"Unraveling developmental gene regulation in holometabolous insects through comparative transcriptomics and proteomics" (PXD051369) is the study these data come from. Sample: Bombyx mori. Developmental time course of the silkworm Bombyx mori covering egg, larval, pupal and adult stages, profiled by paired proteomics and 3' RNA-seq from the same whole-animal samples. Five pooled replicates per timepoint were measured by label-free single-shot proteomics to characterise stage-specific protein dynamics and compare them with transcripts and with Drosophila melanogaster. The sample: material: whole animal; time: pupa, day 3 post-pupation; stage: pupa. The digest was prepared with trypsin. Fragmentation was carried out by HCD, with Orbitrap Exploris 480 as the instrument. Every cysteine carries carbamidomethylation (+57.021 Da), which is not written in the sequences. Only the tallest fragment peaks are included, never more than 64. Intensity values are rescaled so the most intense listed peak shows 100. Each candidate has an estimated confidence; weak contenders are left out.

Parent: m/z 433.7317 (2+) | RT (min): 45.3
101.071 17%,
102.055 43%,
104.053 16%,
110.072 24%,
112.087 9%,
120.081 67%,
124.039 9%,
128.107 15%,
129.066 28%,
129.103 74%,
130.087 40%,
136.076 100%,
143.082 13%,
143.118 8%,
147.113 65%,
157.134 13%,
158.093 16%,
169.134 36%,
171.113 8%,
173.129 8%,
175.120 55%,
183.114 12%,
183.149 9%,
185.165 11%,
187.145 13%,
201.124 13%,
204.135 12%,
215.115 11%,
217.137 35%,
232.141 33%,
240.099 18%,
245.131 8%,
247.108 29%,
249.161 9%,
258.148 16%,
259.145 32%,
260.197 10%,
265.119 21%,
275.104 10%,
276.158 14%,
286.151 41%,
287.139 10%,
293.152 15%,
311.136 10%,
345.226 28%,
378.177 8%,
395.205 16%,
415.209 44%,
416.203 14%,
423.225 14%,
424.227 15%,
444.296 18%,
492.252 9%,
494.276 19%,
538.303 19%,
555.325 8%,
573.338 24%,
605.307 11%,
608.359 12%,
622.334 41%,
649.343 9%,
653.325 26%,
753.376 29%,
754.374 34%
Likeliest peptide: IMQVYGR
Conf.: high
Modifications: none | Monoisotopic mass: 865.4480 Da | Precursor mass error: +1.0 ppm | Intensity explained: 29% | Backbone bonds with an ion: 6 of 6 | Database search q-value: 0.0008 | Protein match: Cyclin-Q (101735856, A0A8R1WER1) | Protein positions: 239-245 | Measured neutral mass: 865.449 Da
Labelled peaks:
immonium Y: 136.076
y(1): 175.120
y(5): 622.334
a(2): 217.137
y(2): 232.141
y(6): 753.376
y(4): 494.276
immonium Q: 101.071
immonium M: 104.053
y(3): 395.205
y(1)-NH3: 158.093
y(5)-NH3: 605.307
y(2)-NH3: 215.115
immonium R-NH3: 112.087
b(2): 245.131
y(3)-NH3: 378.177